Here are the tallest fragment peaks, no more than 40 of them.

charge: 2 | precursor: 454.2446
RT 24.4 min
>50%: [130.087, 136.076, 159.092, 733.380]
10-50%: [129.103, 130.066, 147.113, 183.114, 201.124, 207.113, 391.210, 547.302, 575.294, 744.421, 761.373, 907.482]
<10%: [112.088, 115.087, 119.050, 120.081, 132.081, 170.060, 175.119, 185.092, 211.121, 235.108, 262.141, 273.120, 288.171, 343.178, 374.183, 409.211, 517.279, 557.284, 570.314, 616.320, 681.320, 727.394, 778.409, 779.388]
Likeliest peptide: YARPSWK, almost certain
PTMs: none | Formula: C43H62N12O10 | Error: +3.8 ppm | Matched intensity: 80% | Bond coverage: 5 of 6 | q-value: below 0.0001 | Source protein: Putative peptidase (ygeY, A0A0B7GUD4) | Precursor neutral mass: 906.475 Da | Order not shown by the fragments: P4-S5
Marked peaks:
| m/z | ion |
|---|---|
| 147.11 | y1 |
| 517.28 | y4 |
| 744.42 | y6 |
| 235.11 | b2 |
| 391.21 | b3 |
| 575.29 | b5 |
| 761.37 | b6 |
| 129.10 | y1-H2O |
| 130.09 | y1-NH3 |
| 727.39 | y6-NH3 |
| 374.18 | b3-NH3 |
| 557.28 | b5-H2O |
| 207.11 | a2 |
| 547.30 | a5 |
| 733.38 | a6 |
| 907.48 | precursor |
| 185.09 | PS internal |
| 112.09 | imm R-NH3 |
| 136.08 | imm Y |
| 159.09 | imm W |

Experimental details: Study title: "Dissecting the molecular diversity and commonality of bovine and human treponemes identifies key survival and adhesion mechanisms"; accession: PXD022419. The sample: material: cell pellet. Proteins were proteolysed with trypsin. Mass spectrometer used: Q Exactive.